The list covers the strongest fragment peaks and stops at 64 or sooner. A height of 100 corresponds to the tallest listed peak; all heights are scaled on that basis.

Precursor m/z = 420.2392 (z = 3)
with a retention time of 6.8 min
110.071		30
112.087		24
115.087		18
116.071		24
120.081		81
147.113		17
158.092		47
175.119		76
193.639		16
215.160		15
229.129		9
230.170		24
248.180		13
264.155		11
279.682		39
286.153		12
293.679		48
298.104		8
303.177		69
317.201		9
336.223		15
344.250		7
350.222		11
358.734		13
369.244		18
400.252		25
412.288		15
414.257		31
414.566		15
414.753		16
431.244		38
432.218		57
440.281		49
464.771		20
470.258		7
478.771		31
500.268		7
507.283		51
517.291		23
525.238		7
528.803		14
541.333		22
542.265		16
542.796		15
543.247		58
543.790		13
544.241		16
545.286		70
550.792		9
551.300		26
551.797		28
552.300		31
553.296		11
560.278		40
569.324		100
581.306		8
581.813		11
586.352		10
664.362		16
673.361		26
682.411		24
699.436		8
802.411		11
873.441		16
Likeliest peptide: (tmt)-RAELQEGAR
Assignment confidence: firm
Chemical formula: C49[13C]4H92N17[15N]O17; Calculated mass: 1257.6992 Da; Precursor error: -2.8 ppm; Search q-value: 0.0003; Source protein: Apolipoprotein A-I (APOA1, P02647); Location: 147-155; Organism: Homo sapiens; Neutral mass: 1257.696 Da; Termini: one end was not made by the enzyme; Order not shown by the fragments: none
Identified fragments: y1 +R 175.119; y3 +GA 303.177; y4 +E 432.218; y5 +Q 560.278; y6 +L 673.361; y7 +E 802.411; y8 +A 873.441; b1^2+ +(tmt)-R 193.639; b3 +AE 586.352; b3^2+ 293.679; b4 +L 699.436; b4^2+ 350.222; b6^2+ +QE 478.771; b7^2+ +G 507.283; b8^2+ +A 542.796; y1-NH3 158.092; y2-NH3 229.129; y3-NH3 286.153; y5-H2O 542.265; y5-NH3 543.247; b2-NH3 440.281; b3-NH3 569.324; b4-NH3 682.411; b6-NH3^2+ 470.258; precursor-NH3^3+ 414.566; immonium R-NH3 112.087; cleaved tag 230.170

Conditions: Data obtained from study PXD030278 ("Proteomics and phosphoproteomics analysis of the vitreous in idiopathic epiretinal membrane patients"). This sample is of Homo sapiens origin. Sample conditions: material: vitreous humor. Protease used: trypsin. Data were collected with HCD fragmentation on Orbitrap Exploris 480.